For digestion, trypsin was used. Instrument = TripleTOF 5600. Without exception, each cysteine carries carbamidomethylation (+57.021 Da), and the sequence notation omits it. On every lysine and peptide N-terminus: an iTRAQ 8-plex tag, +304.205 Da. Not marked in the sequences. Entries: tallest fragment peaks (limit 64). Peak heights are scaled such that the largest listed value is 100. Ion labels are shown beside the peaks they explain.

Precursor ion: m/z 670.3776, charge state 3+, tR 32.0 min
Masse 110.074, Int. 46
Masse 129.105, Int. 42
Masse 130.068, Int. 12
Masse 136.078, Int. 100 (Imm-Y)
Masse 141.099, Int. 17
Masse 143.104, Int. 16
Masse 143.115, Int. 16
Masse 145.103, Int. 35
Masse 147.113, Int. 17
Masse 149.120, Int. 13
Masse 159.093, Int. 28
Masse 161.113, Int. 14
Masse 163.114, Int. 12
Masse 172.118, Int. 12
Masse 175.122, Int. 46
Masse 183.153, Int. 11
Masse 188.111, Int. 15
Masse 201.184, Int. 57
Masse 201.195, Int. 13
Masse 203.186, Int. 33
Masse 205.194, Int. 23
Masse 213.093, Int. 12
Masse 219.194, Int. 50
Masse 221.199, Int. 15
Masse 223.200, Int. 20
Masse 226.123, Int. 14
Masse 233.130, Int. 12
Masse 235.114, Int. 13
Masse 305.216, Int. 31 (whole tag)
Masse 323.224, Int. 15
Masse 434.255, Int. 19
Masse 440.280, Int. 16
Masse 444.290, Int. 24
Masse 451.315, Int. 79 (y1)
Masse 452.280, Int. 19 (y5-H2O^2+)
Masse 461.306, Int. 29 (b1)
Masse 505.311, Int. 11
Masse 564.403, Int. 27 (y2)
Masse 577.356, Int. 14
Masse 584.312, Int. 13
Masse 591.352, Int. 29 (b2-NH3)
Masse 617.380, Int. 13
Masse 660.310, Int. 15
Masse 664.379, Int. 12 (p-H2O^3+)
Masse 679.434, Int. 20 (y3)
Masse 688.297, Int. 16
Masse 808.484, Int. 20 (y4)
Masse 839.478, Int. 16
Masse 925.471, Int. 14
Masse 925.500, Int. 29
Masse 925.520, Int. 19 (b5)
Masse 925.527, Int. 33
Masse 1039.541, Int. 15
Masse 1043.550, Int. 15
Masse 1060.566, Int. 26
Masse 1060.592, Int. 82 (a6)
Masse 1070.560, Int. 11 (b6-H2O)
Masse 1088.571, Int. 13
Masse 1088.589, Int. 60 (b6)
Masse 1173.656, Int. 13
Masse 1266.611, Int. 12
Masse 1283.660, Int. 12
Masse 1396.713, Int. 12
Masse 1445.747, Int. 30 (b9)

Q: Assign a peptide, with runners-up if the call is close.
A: RFPYGYIEDLK (almost certain, 99%)